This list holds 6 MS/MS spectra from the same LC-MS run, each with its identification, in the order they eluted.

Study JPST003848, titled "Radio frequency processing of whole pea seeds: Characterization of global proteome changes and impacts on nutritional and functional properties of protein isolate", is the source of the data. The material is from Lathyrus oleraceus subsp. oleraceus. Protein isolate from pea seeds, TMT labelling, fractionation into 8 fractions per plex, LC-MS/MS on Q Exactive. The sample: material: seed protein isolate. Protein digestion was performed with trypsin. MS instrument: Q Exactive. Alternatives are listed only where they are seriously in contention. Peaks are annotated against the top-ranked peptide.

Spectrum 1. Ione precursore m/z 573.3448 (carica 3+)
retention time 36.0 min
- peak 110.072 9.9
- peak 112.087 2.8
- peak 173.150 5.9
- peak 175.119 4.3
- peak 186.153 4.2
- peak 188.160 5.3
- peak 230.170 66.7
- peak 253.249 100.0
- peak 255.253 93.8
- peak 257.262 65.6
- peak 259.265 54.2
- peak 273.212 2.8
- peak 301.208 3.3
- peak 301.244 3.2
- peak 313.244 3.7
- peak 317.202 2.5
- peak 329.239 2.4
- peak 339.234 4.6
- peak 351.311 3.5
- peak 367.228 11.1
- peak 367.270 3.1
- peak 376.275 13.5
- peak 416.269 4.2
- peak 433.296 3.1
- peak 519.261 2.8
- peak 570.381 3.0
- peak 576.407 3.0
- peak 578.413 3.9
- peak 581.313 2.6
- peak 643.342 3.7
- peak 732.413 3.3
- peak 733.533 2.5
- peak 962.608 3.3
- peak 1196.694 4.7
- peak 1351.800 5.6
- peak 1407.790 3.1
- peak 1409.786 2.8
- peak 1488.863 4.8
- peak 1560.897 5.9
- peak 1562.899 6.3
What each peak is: [(376.275, "y1"), (733.533, "y2"), (367.270, "y2²⁺"), (962.608, "y5"), (1351.800, "y8"), (367.228, "b1"), (643.342, "b3"), (416.269, "y3-NH3²⁺"), (339.234, "a1"), (110.072, "immonium H"), (230.170, "tag ion")]
ID: [TMT6plex]-HFEIGGDK[TMT6plex]K[TMT6plex] (strong)
Error: -0.3 ppm

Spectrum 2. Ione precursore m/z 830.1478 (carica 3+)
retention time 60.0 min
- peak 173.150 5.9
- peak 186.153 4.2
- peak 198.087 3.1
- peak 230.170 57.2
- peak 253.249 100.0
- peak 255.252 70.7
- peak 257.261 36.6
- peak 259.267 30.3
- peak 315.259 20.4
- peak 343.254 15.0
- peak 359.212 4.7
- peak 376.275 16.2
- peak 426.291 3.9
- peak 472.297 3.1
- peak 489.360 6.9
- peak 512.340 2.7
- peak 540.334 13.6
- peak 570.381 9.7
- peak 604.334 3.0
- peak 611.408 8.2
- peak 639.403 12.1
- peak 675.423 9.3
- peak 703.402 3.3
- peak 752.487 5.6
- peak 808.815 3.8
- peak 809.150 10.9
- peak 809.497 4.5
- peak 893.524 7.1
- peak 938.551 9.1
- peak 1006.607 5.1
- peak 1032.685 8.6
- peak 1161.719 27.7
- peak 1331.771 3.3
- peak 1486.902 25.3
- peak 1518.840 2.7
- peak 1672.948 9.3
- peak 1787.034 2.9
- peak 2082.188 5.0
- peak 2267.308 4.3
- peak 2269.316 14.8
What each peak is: [(376.275, "y1"), (489.360, "y2"), (675.423, "y4"), (1032.685, "y5"), (1161.719, "y6"), (1486.902, "y9"), (1672.948, "y11"), (893.524, "y12²⁺"), (343.254, "b1"), (604.334, "b3"), (703.402, "b4"), (2082.188, "y15-CH4SO"), (426.291, "b2-CH4SO"), (540.334, "b3-CH4SO"), (639.403, "b4-CH4SO"), (752.487, "b5-CH4SO"), (938.551, "b7-CH4SO"), (315.259, "a1"), (808.815, "precursor-CH4SO³⁺"), (230.170, "tag ion")]
ID: [TMT6plex]-IM[Oxidation]NVIGEPIDEK[TMT6plex]GELK[TMT6plex] (very strong)
Error: -0.5 ppm

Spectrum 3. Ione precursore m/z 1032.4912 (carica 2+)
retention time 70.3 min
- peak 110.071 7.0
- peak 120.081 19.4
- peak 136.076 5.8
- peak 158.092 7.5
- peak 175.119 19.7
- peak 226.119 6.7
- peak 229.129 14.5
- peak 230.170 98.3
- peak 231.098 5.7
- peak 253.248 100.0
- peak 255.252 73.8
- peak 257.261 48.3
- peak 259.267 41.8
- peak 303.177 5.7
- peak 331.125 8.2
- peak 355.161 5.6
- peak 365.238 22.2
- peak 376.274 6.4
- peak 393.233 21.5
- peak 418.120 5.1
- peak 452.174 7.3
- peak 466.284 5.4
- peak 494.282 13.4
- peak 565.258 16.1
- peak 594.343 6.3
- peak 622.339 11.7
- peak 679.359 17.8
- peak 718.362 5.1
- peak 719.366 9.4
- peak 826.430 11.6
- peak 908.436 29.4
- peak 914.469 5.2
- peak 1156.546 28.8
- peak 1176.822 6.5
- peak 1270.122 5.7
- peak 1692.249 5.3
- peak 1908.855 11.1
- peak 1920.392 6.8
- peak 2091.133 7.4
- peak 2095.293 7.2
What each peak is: [(175.119, "y1"), (303.177, "y2"), (452.174, "y3"), (565.258, "y4"), (908.436, "y7"), (393.233, "b1"), (494.282, "b2"), (622.339, "b3"), (679.359, "b4"), (826.430, "b5"), (1156.546, "b9"), (158.092, "y1-NH3"), (365.238, "a1"), (466.284, "a2"), (594.343, "a3"), (331.125, "int. SGAD"), (120.081, "immonium F"), (136.076, "immonium Y"), (230.170, "tag ion")]
ID: [+229.1629]-YTQGFSGADITEIC[+45.9877]QR (strong)

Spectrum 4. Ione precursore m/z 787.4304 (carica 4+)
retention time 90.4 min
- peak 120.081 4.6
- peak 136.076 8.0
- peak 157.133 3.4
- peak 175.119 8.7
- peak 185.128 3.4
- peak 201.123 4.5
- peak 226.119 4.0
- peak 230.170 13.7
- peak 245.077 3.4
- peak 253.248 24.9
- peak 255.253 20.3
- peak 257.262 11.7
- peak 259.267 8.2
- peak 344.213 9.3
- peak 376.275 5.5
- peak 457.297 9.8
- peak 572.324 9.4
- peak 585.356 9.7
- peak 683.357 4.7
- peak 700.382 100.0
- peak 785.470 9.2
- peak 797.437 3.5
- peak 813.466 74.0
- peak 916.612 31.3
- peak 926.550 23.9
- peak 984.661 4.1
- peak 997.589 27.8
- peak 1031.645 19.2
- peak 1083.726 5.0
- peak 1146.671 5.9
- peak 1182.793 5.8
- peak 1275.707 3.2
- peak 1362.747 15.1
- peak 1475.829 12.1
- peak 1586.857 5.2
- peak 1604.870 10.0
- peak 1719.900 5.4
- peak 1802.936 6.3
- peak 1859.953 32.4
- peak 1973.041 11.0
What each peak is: [(175.119, "y1"), (916.612, "y6"), (1031.645, "y7"), (1146.671, "y8"), (1275.707, "y9"), (1362.747, "y10"), (1475.829, "y11"), (1604.870, "y12"), (1719.900, "y13"), (344.213, "b1"), (457.297, "b2"), (585.356, "b3"), (700.382, "b4"), (813.466, "b5"), (926.550, "b6"), (997.589, "b7"), (1586.857, "y12-H2O"), (1802.936, "y14-CH4SO"), (1859.953, "y15-CH4SO"), (1973.041, "y16-CH4SO"), (683.357, "b4-NH3"), (785.470, "a5"), (157.133, "int. IA-CO"), (185.128, "int. IA"), (201.123, "int. LS"), (245.077, "int. DE"), (230.170, "tag ion")]
ID: [TMT6plex]-NLQDIIAILGM[Oxidation]DELSEDDK[TMT6plex]LTVAR (very strong)
Error: -0.7 ppm

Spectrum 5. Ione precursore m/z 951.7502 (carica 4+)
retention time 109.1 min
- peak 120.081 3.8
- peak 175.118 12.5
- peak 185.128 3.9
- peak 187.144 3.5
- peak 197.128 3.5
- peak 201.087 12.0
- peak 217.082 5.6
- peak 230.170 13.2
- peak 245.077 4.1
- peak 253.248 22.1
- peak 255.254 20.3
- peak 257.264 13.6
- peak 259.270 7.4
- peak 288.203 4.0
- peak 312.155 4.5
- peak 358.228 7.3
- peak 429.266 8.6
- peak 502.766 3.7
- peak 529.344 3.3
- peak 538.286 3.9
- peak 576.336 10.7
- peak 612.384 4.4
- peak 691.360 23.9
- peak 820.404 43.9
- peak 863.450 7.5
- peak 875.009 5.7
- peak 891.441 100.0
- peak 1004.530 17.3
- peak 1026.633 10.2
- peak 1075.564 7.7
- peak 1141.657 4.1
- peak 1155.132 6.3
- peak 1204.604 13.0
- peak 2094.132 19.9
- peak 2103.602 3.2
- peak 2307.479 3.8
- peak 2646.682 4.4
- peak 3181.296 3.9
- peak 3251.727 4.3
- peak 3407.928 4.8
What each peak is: [(175.118, "y1"), (288.203, "y2"), (529.344, "y4"), (358.228, "b1"), (429.266, "b2"), (576.336, "b3"), (691.360, "b4"), (820.404, "b5"), (891.441, "b6"), (1004.530, "b7"), (1075.564, "b8"), (1204.604, "b9"), (612.384, "y5-CH4SO"), (1026.633, "y9-CH4SO"), (1141.657, "y10-CH4SO"), (2094.132, "y16-CH4SO"), (863.450, "a6"), (185.128, "int. AI"), (201.087, "int. EA"), (217.082, "int. DT"), (245.077, "int. DE"), (120.081, "immonium F"), (230.170, "tag ion")]
ID: [TMT6plex]-QAFDEAIAELDTLSEESYK[TMT6plex]DSTLIM[Oxidation]QLLR (strong)
Error: +3.3 ppm

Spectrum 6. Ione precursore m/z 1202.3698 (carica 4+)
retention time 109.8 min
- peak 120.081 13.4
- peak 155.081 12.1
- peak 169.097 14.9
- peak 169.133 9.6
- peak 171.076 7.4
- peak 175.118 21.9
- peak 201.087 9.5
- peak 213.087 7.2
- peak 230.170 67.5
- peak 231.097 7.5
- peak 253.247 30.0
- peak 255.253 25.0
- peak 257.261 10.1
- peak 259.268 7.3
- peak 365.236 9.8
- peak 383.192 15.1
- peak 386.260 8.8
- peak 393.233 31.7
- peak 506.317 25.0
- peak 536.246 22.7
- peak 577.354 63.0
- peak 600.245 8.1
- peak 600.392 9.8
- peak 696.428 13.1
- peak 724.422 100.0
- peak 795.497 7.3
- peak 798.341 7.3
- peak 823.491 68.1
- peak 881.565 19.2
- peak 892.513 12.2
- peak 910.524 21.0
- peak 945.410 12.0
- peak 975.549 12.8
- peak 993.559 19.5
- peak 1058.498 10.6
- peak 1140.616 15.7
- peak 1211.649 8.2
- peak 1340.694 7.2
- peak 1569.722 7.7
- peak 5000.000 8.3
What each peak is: [(175.118, "y1"), (600.245, "y4"), (393.233, "b1"), (506.317, "b2"), (577.354, "b3"), (724.422, "b4"), (823.491, "b5"), (910.524, "b6"), (1140.616, "b8"), (1211.649, "b9"), (1340.694, "b10"), (536.246, "y4-CH4SO"), (798.341, "y6-CH4SO"), (945.410, "y7-CH4SO"), (1058.498, "y8-CH4SO"), (1569.722, "y13-CH4SO"), (892.513, "b6-H2O"), (993.559, "b7-H2O"), (365.236, "a1"), (696.428, "a4"), (795.497, "a5"), (155.081, "int. PG"), (169.097, "int. PA"), (201.087, "int. EA"), (213.087, "int. TE-H2O"), (231.097, "int. TE"), (383.192, "int. PGID"), (600.392, "int. ELK[TMT6plex]"), (881.565, "int. PAIELK[TMT6plex]"), (120.081, "immonium F"), (230.170, "tag ion")]
ID: [TMT6plex]-YIAFVSTEAETDQPAIELK[TMT6plex]PGIDLLGPVEEIFFDM[Oxidation]YDR (strong)
Error: +1.2 ppm